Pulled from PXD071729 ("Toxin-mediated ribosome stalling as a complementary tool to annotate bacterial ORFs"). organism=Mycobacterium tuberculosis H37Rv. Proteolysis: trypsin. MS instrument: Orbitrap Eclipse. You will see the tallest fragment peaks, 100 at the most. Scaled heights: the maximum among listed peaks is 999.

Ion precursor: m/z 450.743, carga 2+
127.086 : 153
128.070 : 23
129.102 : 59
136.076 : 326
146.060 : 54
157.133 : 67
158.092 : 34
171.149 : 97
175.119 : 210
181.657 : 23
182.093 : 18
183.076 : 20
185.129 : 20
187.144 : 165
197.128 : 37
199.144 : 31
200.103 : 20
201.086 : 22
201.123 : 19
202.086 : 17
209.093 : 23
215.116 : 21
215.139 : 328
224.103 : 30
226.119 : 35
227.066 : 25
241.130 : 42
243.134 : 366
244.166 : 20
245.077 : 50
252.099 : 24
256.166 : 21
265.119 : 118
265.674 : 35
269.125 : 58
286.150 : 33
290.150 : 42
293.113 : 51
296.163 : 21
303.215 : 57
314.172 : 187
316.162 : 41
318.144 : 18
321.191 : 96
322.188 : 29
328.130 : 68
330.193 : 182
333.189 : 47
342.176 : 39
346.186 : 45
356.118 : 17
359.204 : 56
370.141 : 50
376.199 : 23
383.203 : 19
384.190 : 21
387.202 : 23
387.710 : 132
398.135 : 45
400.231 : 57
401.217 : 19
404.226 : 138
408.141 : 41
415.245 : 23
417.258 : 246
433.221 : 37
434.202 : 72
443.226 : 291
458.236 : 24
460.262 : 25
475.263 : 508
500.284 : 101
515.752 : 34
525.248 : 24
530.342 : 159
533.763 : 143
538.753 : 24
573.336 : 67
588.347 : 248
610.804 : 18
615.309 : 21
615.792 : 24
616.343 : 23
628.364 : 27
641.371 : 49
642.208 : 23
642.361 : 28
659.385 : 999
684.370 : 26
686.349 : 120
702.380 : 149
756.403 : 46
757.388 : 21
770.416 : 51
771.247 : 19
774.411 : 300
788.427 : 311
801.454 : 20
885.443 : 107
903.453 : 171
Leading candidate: TIADVPER
Estimated probability: 90%
Competing matches: none found
Modifications: none
Organism: Mycobacterium tuberculosis
Precursor neutral mass: 899.471 Da
Order taken from the database: T1-I2, P6-E7
Explained peaks: 158.092 = y1-NH3+, 175.119 = y1+, 187.144 = a2+, 197.128 = b2-H2O+, 215.139 = b2+, 286.150 = y2-H2O+, 383.203 = y3-H2O+, 384.190 = y3-NH3+, 401.217 = y3+, 500.284 = y4+, 615.309 = y5+, 686.349 = y6+
Further peaks fit a co-eluting peptide: IEAIAATGR/2 at m/z 451.26, with 243.134 = b2+, 314.172 = b3+, 333.189 = y3+, 404.226 = y4+, 475.263 = y5+, 588.347 = y6+, 659.385 = y7+, 788.427 = y8+